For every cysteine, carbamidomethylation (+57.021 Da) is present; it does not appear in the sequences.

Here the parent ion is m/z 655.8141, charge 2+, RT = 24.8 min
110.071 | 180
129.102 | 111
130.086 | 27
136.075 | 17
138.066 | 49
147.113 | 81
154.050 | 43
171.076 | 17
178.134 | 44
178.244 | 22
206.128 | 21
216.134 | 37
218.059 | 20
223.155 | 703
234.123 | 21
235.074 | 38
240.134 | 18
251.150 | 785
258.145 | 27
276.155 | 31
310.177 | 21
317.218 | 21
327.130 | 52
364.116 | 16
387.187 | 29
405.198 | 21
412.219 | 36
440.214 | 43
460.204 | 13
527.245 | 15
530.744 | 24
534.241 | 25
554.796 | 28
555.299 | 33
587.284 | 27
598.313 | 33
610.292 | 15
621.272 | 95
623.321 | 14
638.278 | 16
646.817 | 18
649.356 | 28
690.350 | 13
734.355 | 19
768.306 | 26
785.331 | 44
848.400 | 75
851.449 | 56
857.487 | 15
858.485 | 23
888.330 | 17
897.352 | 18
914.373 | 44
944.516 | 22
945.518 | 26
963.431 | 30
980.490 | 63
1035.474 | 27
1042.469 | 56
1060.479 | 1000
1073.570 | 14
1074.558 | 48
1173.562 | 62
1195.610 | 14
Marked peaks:
mz,ion
147.113,y1
276.155,y2
405.198,y3
534.241,y4
621.272,y5
734.355,y6
848.400,y7
963.431,y8
1060.479,y9
530.744,y9²⁺
1173.562,y10
587.284,y10²⁺
251.150,b2
690.350,b6
1035.474,b9
129.102,y1-H2O
130.086,y1-NH3
258.145,y2-H2O
387.187,y3-H2O
1042.469,y9-H2O
223.155,a2
327.130,int PDN
440.214,int LPDN
527.245,int PDNIS
110.071,immonium H
Candidates:
#1 HLPDNISEEEK: near certain
Modifications: none
Monoisotopic mass: 1309.6150 Da
Error: -1.0 ppm
Cleavages seen: 10 of 10
From protein: tRNA-2-methylthio-N(6)-dimethylallyladenosine synthase (miaB, A0A2D3LI31)
Location: 371-381
Precursor neutral mass: 1309.614 Da
Residues whose order the peaks leave open: none

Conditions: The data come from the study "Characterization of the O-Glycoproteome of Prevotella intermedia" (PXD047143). This sample is of Prevotella intermedia ATCC 25611 = DSM 20706 origin. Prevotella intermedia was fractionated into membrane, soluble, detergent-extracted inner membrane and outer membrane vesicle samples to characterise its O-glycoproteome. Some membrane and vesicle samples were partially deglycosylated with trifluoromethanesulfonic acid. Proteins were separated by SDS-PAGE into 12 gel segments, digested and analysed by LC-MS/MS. Sample details: strain: ATCC 25611. Protease: trypsin. Mass spectrometer used: Orbitrap Fusion Lumos.